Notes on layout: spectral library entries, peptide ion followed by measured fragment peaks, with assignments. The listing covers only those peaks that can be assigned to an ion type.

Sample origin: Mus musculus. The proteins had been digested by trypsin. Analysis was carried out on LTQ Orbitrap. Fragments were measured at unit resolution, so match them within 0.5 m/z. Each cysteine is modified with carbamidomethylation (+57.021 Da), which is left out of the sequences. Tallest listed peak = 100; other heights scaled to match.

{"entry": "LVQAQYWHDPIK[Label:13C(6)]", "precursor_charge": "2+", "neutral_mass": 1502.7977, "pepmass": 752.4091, "productMz": [1351.5, 1164.4, 1163.4, 1142.5, 1141.5, 1124.4, 1092.5, 1027.4, 1026.3, 964.3, 801.4, 696.3, 478.4, 363.2], "ab": [24, 38, 57, 80, 100, 21, 21, 34, 63, 45, 21, 51, 37, 50], "label": ["b11", "y9 isotope", "y9", "b9 isotope", "b9", "b9-17", "y8", "b8 isotope", "b8", "y7", "y6", "y11^2+", "y4", "y3"]}
Confidence: 0.99

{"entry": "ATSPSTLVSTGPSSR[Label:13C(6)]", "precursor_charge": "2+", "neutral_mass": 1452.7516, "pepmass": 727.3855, "productMz": [1194.6, 945.3, 909.3, 796.4, 757.3, 739.3, 697.3, 658.3, 640.4, 610.2, 597.7, 509.3, 452.3], "ab": [10, 7, 19, 43, 20, 13, 100, 12, 17, 28, 70, 37, 17], "label": ["y12", "b10", "y9", "y8", "b8", "b8-18", "y7", "b7", "b7-18", "y6", "y12^2+", "y5", "y4"]}
Confidence: 0.99

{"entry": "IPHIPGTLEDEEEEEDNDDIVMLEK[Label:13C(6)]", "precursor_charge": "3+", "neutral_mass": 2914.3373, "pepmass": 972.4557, "productMz": [1460.6, 1331.6, 1326.5, 1317.6, 1260.8, 1251.9, 1228.2, 1202.5, 1198.4, 1197.3, 1195.6, 1187.0, 1146.2, 1136.8, 1089.2, 1082.3, 1032.1, 917.7, 859.9, 850.8, 795.6, 666.3, 626.2, 625.1, 526.2, 395.2], "ab": [10, 10, 28, 74, 28, 15, 20, 9, 16, 51, 100, 36, 35, 13, 20, 34, 11, 21, 32, 13, 21, 10, 15, 33, 46, 15], "label": ["b13", "b12", "y11", "b23^2+", "b22^2+", "b22-18^2+", "y21^2+", "b11", "y10 isotope", "y10", "b21^2+", "b21-17^2+ or b21-18^2+", "b20^2+", "b20-18^2+", "b19^2+", "y9", "b18^2+", "b16^2+", "b15^2+", "b15-18^2+", "b14^2+", "b12^2+", "y5 isotope", "y5", "y4", "y3"]}
Confidence: 0.99

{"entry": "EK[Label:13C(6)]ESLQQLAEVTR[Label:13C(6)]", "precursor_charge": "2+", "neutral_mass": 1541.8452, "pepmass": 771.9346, "productMz": [1280.6, 1279.5, 1243.4, 1162.5, 1151.6, 1150.5, 1144.4, 1063.4, 1015.3, 951.5, 950.3, 944.3, 933.4, 831.4, 823.4, 822.4, 805.3, 762.8, 707.5, 703.1, 694.3, 581.3, 575.4, 510.3, 393.3, 381.3, 282.3], "ab": [1, 12, 3, 3, 3, 16, 4, 6, 4, 2, 18, 4, 3, 2, 1, 12, 2, 100, 4, 3, 11, 14, 3, 9, 2, 6, 3], "label": ["y11 isotope", "y11", "b11-18", "b10", "y10 isotope", "y10", "b10-18", "y9", "b9-18", "y8 isotope", "y8", "b8-18", "y8-17", "b7-18", "y7 isotope", "y7", "y7-17", "precursor-18^2+", "y12^2+", "b6-18", "y6", "y5", "b5-18", "y4", "b3", "y3", "y2"]}
Confidence: 0.99

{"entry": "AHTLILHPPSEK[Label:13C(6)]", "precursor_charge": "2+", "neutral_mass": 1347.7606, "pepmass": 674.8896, "productMz": [1196.5, 1140.6, 1039.5, 1021.4, 926.4, 813.3, 786.3, 768.4, 700.4, 682.3, 665.7, 649.3, 563.3, 545.2, 536.2, 518.2, 466.2, 423.3, 405.1, 310.2, 292.1, 209.2], "ab": [2, 13, 12, 2, 11, 11, 32, 11, 11, 2, 100, 15, 42, 9, 7, 5, 4, 2, 3, 2, 4, 5], "label": ["b11", "y10", "y9", "y9-18", "y8", "y7", "b7", "b7-18", "y6", "y6-18", "precursor-18^2+", "b6", "y5", "y5-18", "b5", "b5-18", "y4", "b4", "b4-18", "b3", "b3-18", "b2"]}
Confidence: 0.99